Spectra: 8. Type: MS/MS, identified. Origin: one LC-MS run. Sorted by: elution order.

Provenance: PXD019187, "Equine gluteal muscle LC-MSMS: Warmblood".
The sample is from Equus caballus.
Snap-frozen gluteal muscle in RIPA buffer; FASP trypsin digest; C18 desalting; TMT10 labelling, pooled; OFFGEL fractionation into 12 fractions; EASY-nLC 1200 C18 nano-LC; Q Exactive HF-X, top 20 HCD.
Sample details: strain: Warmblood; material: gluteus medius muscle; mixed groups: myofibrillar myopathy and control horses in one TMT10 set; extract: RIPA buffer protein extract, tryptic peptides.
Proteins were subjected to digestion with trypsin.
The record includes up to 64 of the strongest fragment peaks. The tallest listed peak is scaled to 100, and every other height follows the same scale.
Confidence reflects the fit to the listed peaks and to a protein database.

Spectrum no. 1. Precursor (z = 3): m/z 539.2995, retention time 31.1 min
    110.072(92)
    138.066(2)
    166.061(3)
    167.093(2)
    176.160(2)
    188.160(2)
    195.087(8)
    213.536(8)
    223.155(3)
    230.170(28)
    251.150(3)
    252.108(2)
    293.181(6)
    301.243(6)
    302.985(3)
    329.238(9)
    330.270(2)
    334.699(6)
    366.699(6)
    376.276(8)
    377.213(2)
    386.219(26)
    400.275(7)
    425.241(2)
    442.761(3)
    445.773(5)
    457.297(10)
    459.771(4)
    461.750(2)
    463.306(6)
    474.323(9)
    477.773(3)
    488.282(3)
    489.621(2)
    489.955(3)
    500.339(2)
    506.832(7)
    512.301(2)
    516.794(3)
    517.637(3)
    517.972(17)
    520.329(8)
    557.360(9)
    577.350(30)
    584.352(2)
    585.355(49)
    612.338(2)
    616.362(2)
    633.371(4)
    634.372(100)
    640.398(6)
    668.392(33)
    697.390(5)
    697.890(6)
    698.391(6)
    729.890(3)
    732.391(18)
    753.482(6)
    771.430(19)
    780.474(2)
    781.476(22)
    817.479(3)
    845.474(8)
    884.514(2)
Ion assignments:
- 110.072: Imm-H
- 167.093: int. HG-CO
- 195.087: int. HG
- 223.155: y2-H2O²⁺
- 230.170: cleaved tag
- 251.150: int. LH
- 252.108: int. HGG
- 301.243: a1
- 329.238: b1
- 376.276: y1
- 377.213: y6-H2O²⁺
- 386.219: y6²⁺
- 400.275: b2
- 442.761: y7²⁺
- 457.297: b3
- 463.306: y2
- 517.972: precursor-CH4SO³⁺
- 520.329: y3
- 557.360: a4
- 577.350: y4
- 585.355: b4
- 616.362: y5-H2O
- 634.372: y5
- 668.392: b5-CH4SO
- 732.391: b5
- 771.430: y6
- 781.476: b6-CH4SO
- 817.479: a6
- 845.474: b6
- 884.514: y7
Ranking:
1) (+229.16)-VAGQM(+15.99)LHGGGSK(+229.16) (0.99)
Precursor error: -9.3 ppm | Bond coverage: 11 of 11 | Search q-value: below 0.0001 | Source protein: Carnitine O-acetyltransferase (CRAT, A0A9L0RUL7)

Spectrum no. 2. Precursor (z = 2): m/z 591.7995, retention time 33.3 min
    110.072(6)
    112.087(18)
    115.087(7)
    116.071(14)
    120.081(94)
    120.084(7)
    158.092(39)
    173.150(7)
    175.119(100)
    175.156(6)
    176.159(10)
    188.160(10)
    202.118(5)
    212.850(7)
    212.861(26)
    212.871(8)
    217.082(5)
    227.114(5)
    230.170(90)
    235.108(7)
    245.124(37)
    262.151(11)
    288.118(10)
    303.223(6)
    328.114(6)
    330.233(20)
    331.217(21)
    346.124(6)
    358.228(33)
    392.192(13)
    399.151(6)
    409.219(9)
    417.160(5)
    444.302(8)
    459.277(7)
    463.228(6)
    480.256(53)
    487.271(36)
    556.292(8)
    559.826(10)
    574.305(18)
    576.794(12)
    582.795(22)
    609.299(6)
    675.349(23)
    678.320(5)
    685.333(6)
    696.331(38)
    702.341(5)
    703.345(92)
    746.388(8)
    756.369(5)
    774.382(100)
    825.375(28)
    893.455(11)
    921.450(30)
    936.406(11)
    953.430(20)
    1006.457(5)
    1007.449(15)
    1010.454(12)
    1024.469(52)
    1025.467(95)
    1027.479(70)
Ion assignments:
- 112.087: Imm-R-NH3
- 120.081: Imm-F
- 158.092: y1-NH3
- 175.119: y1
- 217.082: int. ES
- 230.170: cleaved tag
- 235.108: int. FS
- 245.124: y2-NH3
- 262.151: y2
- 288.118: int. SEA
- 328.114: int. ESE-H2O
- 330.233: a1
- 346.124: int. ESE
- 358.228: b1
- 392.192: y3-NH3
- 409.219: y3
- 417.160: int. ESEA
- 459.277: a2
- 463.228: y4-NH3
- 480.256: y4
- 487.271: b2
- 556.292: b3-H2O
- 574.305: b3
- 582.795: precursor-H2O²⁺
- 609.299: y5
- 675.349: a4
- 678.320: y6-H2O
- 685.333: b4-H2O
- 696.331: y6
- 703.345: b4
- 746.388: a5
- 756.369: b5-H2O
- 774.382: b5
- 825.375: y7
- 893.455: a6
- 921.450: b6
Ranking:
1) (+229.16)-QESEAFSR (0.99)
Precursor error: -3.0 ppm | Bond coverage: 7 of 7 | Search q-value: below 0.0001 | Source protein: Myomesin-1 (MYOM1, A0A9L0SLX0)

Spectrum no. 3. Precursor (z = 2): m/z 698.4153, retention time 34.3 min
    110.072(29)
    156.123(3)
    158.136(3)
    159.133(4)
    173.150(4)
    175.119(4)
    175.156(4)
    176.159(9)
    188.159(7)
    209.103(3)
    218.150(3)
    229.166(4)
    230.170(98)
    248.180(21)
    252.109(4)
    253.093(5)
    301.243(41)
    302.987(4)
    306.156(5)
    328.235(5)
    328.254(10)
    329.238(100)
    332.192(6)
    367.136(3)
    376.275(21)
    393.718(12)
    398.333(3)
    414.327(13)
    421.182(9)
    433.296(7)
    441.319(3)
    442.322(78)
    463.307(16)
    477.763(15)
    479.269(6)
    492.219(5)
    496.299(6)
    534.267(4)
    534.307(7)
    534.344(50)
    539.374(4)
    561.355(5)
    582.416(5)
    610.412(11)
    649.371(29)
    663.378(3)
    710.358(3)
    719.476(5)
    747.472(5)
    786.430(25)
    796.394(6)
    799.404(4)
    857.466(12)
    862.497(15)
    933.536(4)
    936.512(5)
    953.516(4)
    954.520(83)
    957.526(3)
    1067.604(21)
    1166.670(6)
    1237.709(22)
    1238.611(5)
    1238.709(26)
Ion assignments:
- 110.072: Imm-H
- 209.103: int. AH
- 230.170: cleaved tag
- 253.093: int. HD
- 301.243: a1
- 306.156: int. PAH
- 329.238: b1
- 376.275: y1
- 393.718: y5²⁺
- 414.327: a2
- 421.182: int. PAHD
- 442.322: b2
- 463.307: y2
- 477.763: y7²⁺
- 492.219: int. PAHDA
- 534.307: y8²⁺
- 534.344: y3
- 539.374: b3
- 582.416: a4
- 610.412: b4
- 649.371: y4
- 719.476: a5
- 747.472: b5
- 786.430: y5
- 857.466: y6
- 862.497: b6
- 933.536: b7
- 936.512: y7-H2O
- 954.520: y7
- 1067.604: y8
Ranking:
1) (+229.16)-VLPAHDASK(+229.16) (0.99)
Precursor error: -9.1 ppm | Bond coverage: 8 of 8 | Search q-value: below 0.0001 | Source protein: Filamin C (FLNC, A0A3Q2HZB0)

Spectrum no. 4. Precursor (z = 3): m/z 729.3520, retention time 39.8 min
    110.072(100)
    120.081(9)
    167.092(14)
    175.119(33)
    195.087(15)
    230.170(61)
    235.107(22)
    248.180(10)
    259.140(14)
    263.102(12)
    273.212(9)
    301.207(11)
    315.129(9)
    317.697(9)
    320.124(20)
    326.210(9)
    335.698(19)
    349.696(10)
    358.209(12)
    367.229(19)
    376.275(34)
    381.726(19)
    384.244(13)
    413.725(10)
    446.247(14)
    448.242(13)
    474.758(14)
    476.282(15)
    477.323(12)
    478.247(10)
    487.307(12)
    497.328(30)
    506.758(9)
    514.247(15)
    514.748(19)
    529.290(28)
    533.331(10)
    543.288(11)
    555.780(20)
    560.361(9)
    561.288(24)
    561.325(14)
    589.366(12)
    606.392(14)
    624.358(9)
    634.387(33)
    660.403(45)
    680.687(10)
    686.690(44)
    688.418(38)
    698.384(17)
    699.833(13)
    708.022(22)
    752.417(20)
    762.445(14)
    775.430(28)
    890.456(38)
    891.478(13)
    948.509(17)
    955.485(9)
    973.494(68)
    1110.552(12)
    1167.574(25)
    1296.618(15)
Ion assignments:
- 110.072: Imm-H
- 175.119: y1
- 230.170: cleaved tag
- 259.140: y2-NH3
- 273.212: a1
- 301.207: b1
- 315.129: int. QEG
- 349.696: b4²⁺
- 384.244: b2-CH4SO
- 413.725: b5²⁺
- 448.242: b2
- 476.282: y4
- 478.247: b6²⁺
- 497.328: b3-CH4SO
- 506.758: b7²⁺
- 533.331: a3
- 561.325: b3
- 589.366: y5
- 634.387: b4-CH4SO
- 660.403: y6
- 698.384: b4
- 708.022: precursor-CH4SO³⁺
- 762.445: b5-CH4SO
- 775.430: y7
- 890.456: y8
- 948.509: b7-CH4SO
- 955.485: b6
- 973.494: y9-CH4SO
- 1110.552: y10-CH4SO
- 1167.574: y11-CH4SO
- 1296.618: y12-CH4SO
Ranking:
1) (+229.16)-AM(+15.99)LHQEGHM(+15.99)DDALSLTR (0.99)
Precursor error: -5.4 ppm | Bond coverage: 13 of 16 | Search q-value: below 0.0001

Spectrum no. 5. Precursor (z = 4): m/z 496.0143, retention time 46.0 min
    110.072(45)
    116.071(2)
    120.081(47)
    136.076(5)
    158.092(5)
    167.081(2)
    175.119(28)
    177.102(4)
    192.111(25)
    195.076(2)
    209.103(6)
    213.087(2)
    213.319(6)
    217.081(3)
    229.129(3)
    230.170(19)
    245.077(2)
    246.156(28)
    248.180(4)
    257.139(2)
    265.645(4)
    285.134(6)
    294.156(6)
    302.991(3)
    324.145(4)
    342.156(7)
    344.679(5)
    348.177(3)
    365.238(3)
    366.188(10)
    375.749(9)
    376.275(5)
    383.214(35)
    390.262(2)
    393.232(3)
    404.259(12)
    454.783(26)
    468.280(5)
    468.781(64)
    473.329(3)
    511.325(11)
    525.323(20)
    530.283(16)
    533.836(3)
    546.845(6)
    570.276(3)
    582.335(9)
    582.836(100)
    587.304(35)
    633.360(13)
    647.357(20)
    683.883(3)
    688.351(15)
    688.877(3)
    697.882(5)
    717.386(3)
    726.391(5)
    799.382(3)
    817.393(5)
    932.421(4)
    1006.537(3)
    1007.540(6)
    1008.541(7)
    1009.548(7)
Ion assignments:
- 110.072: Imm-H
- 120.081: Imm-F
- 136.076: Imm-Y
- 158.092: y1-NH3
- 175.119: y1
- 192.111: y3²⁺
- 209.103: int. HA
- 217.081: int. DE-CO
- 229.129: y2-NH3
- 230.170: cleaved tag
- 245.077: int. DE
- 246.156: y2
- 257.139: int. FH-CO
- 265.645: y4²⁺
- 285.134: int. FH
- 294.156: y5²⁺
- 342.156: int. GFH
- 344.679: y6²⁺
- 365.238: a1
- 366.188: y3-NH3
- 375.749: b2²⁺
- 383.214: y3
- 393.232: b1
- 404.259: b3²⁺
- 468.781: b4²⁺
- 525.323: b5²⁺
- 530.283: y4
- 570.276: y5-NH3
- 582.836: b6²⁺
- 587.304: y5
- 647.357: b7²⁺
- 688.351: y6
- 688.877: b8-H2O²⁺
- 697.882: b8²⁺
- 717.386: b9-H2O²⁺
- 726.391: b9²⁺
- 799.382: y7-H2O
- 817.393: y7
- 932.421: y8
Ranking:
1) (+229.16)-YK(+229.16)GELDETGFHAR (0.99)
Precursor error: -9.6 ppm | Bond coverage: 12 of 12 | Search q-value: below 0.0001 | Source protein: Myomesin-1 (MYOM1, A0A9L0SLX0)

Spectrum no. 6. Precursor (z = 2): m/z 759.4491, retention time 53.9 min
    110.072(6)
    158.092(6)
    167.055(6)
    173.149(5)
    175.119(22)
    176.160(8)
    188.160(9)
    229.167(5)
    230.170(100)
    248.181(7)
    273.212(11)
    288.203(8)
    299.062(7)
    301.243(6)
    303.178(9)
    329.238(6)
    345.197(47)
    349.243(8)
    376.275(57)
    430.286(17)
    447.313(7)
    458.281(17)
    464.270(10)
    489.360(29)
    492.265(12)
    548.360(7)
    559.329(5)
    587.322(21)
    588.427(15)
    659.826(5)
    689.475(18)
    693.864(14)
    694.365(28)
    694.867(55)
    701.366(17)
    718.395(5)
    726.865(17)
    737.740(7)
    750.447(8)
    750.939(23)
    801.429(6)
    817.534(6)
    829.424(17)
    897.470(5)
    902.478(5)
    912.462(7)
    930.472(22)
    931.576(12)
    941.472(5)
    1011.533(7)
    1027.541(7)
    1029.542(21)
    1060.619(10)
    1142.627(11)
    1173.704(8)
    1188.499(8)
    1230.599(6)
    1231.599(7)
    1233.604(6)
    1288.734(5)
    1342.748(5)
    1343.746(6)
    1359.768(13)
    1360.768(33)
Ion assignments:
- 230.170: cleaved tag
- 345.197: b1
- 376.275: y1
- 430.286: a2
- 458.281: b2
- 489.360: y2
- 559.329: a3
- 587.322: b3
- 588.427: y3
- 689.475: y4
- 701.366: b4
- 750.447: precursor-H2O²⁺
- 750.939: precursor-NH3²⁺
- 801.429: a5
- 817.534: y5
- 829.424: b5
- 902.478: a6
- 912.462: b6-H2O
- 930.472: b6
- 931.576: y6
- 1011.533: b7-H2O
- 1029.542: b7
- 1060.619: y7
- 1142.627: b8
- 1173.704: y8
Ranking:
1) (+229.16)-DIENQTVLK(+229.16) (0.99)
Precursor error: -2.0 ppm | Bond coverage: 8 of 8 | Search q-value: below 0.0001 | Source protein: Titin (TTN, A0A5F5PKC5)

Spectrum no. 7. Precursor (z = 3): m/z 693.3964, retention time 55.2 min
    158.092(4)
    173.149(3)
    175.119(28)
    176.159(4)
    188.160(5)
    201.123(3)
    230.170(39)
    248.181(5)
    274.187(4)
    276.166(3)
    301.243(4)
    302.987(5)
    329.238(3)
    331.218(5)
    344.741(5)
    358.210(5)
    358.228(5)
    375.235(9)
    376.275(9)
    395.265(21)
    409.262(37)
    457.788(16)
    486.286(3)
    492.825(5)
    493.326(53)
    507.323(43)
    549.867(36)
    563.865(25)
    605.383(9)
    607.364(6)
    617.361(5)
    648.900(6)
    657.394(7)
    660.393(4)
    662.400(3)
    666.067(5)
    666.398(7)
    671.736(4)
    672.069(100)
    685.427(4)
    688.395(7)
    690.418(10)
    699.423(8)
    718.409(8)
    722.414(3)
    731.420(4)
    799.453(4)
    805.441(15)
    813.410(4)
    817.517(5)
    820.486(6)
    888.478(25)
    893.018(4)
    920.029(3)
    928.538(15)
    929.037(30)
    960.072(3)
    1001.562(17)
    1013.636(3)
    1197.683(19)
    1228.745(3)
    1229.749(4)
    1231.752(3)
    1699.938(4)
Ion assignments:
- 158.092: y1-NH3
- 175.119: y1
- 230.170: cleaved tag
- 274.187: y2
- 331.218: b1
- 344.741: b2²⁺
- 358.210: y3-NH3
- 375.235: y3
- 409.262: b3²⁺
- 457.788: b4²⁺
- 507.323: b5²⁺
- 563.865: b6²⁺
- 617.361: y5
- 672.069: precursor-CH4SO³⁺
- 718.409: y6
- 722.414: b9-H2O²⁺
- 731.420: b9²⁺
- 805.441: y7
- 817.517: b3
- 888.478: y8-CH4SO
- 1001.562: y9-CH4SO
- 1013.636: b5
- 1197.683: y11-CH4SO
Ranking:
1) (+229.16)-TK(+229.16)EPVIM(+15.99)STLETVR (0.99)
Precursor error: -8.9 ppm | Bond coverage: 12 of 13 | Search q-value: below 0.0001 | Source protein: Dystrophin (DMD, A0A9L0RJK9)

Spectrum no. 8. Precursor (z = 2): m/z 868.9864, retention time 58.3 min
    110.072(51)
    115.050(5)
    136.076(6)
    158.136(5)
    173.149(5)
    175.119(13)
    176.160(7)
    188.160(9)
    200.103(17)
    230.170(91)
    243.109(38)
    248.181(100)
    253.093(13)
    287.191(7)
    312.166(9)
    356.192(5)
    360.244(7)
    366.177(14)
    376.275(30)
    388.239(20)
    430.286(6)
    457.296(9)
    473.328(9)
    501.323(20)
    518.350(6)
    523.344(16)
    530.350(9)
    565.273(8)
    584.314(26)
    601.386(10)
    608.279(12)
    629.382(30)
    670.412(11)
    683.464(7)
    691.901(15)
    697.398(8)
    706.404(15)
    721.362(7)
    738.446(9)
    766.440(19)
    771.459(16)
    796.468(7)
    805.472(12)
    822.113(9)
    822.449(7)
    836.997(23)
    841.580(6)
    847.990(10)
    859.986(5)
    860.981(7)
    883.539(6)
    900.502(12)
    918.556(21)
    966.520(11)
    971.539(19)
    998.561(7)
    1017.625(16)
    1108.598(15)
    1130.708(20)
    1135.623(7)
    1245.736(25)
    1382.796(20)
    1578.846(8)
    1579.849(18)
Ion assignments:
- 110.072: Imm-H
- 230.170: cleaved tag
- 287.191: b1
- 360.244: a2
- 376.275: y1
- 388.239: b2
- 473.328: a3
- 501.323: b3
- 523.344: y2
- 601.386: a4
- 629.382: b4
- 670.412: y3
- 738.446: a5
- 766.440: b5
- 771.459: y4
- 859.986: precursor-H2O²⁺
- 900.502: y5
- 966.520: b7
- 971.539: y6
- 1108.598: y7
Ranking:
1) (+229.16)-GTLQHAETFFK(+229.16) (0.99)
Precursor error: -4.6 ppm | Bond coverage: 10 of 10 | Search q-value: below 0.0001